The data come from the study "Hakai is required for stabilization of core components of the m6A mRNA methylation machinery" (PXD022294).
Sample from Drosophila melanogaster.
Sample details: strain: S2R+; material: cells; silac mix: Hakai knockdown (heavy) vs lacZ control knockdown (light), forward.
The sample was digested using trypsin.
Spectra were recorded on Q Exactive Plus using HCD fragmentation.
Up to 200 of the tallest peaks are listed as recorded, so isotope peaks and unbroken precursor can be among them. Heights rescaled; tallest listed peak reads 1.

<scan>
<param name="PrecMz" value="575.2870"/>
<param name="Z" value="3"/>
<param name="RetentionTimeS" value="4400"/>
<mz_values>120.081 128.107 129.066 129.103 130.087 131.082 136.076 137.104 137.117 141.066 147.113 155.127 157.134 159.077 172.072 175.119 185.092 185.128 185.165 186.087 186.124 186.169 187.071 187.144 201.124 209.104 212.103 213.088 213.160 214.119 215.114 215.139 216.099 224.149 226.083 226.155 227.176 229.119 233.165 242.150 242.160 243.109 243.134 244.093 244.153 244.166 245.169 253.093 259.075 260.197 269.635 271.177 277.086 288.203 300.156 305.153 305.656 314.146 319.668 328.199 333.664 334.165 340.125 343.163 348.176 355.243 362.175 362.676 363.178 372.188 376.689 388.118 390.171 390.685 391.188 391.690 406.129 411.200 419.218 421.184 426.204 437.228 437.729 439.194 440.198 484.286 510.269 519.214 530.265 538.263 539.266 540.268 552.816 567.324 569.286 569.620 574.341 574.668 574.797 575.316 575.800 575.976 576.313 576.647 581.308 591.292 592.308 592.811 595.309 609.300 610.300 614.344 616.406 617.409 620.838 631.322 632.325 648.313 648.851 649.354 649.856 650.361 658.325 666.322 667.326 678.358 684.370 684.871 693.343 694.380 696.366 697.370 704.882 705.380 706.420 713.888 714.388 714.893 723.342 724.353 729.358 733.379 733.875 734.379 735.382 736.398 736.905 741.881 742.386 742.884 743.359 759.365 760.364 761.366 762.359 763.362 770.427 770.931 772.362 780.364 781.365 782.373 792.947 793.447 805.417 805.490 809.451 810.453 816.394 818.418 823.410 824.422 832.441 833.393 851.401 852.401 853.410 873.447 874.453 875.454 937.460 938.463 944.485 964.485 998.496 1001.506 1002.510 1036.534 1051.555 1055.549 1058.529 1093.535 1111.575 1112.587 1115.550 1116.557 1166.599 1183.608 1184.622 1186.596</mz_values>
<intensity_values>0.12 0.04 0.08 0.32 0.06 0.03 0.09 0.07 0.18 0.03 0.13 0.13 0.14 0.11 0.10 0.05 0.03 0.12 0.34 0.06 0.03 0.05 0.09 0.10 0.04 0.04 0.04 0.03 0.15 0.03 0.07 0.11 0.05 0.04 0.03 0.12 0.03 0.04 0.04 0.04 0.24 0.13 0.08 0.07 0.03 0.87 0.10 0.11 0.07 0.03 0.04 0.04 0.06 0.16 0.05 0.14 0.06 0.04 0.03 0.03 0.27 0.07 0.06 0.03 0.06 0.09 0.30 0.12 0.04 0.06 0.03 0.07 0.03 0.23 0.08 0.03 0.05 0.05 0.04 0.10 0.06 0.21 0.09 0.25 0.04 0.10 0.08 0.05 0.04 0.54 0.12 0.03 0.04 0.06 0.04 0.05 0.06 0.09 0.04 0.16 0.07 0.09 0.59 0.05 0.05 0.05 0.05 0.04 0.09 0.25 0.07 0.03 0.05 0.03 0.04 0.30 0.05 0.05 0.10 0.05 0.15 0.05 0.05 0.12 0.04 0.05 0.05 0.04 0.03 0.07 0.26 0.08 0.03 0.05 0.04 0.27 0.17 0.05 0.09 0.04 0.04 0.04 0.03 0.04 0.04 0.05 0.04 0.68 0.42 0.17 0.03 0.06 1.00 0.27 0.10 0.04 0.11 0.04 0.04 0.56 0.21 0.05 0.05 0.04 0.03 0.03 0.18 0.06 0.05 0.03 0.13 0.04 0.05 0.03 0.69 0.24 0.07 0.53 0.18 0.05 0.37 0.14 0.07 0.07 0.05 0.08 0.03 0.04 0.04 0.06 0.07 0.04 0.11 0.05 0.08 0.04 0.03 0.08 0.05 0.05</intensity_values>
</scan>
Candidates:
1. HDSVVAGGGAIEM(+15.99)ELSK(+8.01) (prob. 99%)
PTMs: oxidation on M13 and a heavy SILAC label on K17 | Chemical formula: C65[13C]6H118N18[15N]2O27S | Theoretical neutral mass: 1722.8338 Da | Precursor mass error: +3.1 ppm | Explained intensity: 54% | Bond coverage: 15 of 16 | Protein: T-complex protein 1 subunit eta (CCT7, Q9VHL2) | Precursor neutral mass: 1722.839 Da | Residues the ladder does not order: H1-D2
Assignments:
m/z 760.36: y6
m/z 851.40: b10
m/z 780.36: b9
m/z 538.26: b5
m/z 873.45: y7
m/z 362.18: b8²⁺
m/z 631.32: y5
m/z 761.37: y6 isotope
m/z 333.66: b7²⁺
m/z 696.37: y6-CH4SO
m/z 439.19: b4
m/z 609.30: b6
m/z 242.16: y2
m/z 852.40: b10 isotope
m/z 390.69: b9²⁺
m/z 437.23: y7²⁺
m/z 781.37: b9 isotope
m/z 809.45: y7-CH4SO
m/z 874.45: y7 isotope
m/z 137.12: y1-H2O
m/z 157.13: internal AI-CO
m/z 305.15: b6²⁺
m/z 823.41: a10
m/z 243.11: internal AGGG
m/z 155.13: y1
m/z 539.27: b5 isotope
m/z 362.68: b8²⁺ isotope
m/z 185.13: internal AI
m/z 666.32: b7
m/z 215.14: internal IE-CO
m/z 253.09: b2
m/z 762.36: b9-H2O
m/z 172.07: internal GGG
m/z 484.29: y4
m/z 421.18: b4-H2O
m/z 723.34: b8
m/z 437.73: y7²⁺ isotope
m/z 355.24: y3
m/z 1115.55: y11
m/z 391.19: b9²⁺ isotope
m/z 697.37: y6-CH4SO isotope
m/z 1001.51: y9
m/z 243.13: internal IE
m/z 510.27: a5
m/z 129.07: internal AG
m/z 964.49: b11
m/z 334.17: b7²⁺ isotope
m/z 944.49: y8
m/z 610.30: b6 isotope
m/z 853.41: b10 2nd isotope
m/z 259.08: internal EM(+15.99)-H2O
m/z 1058.53: y10
m/z 388.12: internal EM(+15.99)E-H2O
m/z 426.20: b10²⁺
m/z 567.32: y5-CH4SO
m/z 340.13: b3
m/z 810.45: y7-CH4SO isotope
m/z 305.66: b6²⁺ isotope
m/z 277.09: internal EM(+15.99)
m/z 186.09: internal AGG
m/z 632.33: y5 isotope
m/z 411.20: a4
m/z 569.62: precursor-H2O³⁺ isotope
m/z 591.29: b6-H2O
m/z 519.21: internal IEM(+15.99)E
m/z 875.45: y7 2nd isotope
m/z 581.31: a6
m/z 1186.60: y12
m/z 782.37: b9 2nd isotope
m/z 648.31: b7-H2O
m/z 406.13: internal EM(+15.99)E
m/z 569.29: precursor-H2O³⁺
m/z 440.20: b4 isotope
m/z 763.36: b9-H2O isotope
m/z 201.12: internal LS
m/z 269.64: b5²⁺
m/z 1116.56: y11 isotope
m/z 224.15: y2-H2O
m/z 1051.56: y11-CH4SO
m/z 363.18: b8²⁺ 2nd isotope
m/z 667.33: b7 isotope
m/z 242.15: internal GAI
m/z 1093.54: b12
m/z 390.17: internal IEM(+15.99)
m/z 833.39: b10-H2O
m/z 540.27: b5 2nd isotope
m/z 391.69: b9²⁺ 2nd isotope
m/z 1002.51: y9 isotope